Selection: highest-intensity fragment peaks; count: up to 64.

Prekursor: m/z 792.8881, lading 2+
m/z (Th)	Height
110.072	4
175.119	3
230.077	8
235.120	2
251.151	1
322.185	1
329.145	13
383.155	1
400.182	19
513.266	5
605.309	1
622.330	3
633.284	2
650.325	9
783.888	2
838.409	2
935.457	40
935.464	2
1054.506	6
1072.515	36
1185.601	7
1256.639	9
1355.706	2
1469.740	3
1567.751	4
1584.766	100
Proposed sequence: DNVAIHPTQFASER
Match confidence: near certain, 99%
Elemental formula: C68H105N21O23
Precursor mass error: -4.8 ppm
Matched intensity: 97%
Bonds covered: 8 of 13
Precursor neutral mass: 1583.762 Da
Fragment ions:
ion	m/z
parent	1584.766
y8	935.457
y9	1072.515
b4	400.182
b3	329.145
y11	1256.639
b6	650.325
b2	230.077
y10	1185.601
y9-H2O	1054.506
b5	513.266
H immonium	110.072
a6	622.330
y1	175.119
y13	1469.740
y7	838.409
HP internal	235.120
y12	1355.706
parent-H2O²⁺	783.888
IH internal	251.151
b4-NH3	383.155
AIH internal	322.185

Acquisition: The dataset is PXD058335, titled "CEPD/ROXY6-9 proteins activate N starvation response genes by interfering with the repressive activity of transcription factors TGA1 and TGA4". Origin (species): Arabidopsis thaliana. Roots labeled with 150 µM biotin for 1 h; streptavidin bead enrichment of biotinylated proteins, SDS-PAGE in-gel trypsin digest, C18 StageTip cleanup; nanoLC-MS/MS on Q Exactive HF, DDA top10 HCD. Protease used: trypsin. Instrument of acquisition: Q Exactive HF. Charge deconvolution was applied to those fragments whose charge was readable.